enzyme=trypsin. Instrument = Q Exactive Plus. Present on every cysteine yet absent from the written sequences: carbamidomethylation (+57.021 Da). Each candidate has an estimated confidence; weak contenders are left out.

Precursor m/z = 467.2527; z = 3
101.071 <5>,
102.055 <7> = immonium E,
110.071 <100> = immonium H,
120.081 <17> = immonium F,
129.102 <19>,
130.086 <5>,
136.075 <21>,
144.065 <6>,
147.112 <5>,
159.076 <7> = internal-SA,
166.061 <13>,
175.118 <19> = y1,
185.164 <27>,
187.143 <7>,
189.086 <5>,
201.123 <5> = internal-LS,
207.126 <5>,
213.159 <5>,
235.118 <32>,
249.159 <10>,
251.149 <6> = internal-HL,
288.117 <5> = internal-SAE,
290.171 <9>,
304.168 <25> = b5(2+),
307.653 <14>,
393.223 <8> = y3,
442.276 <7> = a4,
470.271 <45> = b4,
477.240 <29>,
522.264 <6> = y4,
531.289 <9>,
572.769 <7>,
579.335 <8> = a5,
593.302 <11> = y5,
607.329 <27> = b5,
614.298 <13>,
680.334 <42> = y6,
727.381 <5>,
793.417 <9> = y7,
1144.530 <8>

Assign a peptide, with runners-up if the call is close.
  RIAEHLSAEFAR - high

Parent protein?
Argininosuccinate synthase (PTTT1_LOCUS7083, A0A8J9SPG7), residues 310 to 321.

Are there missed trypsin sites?
1, located after R1.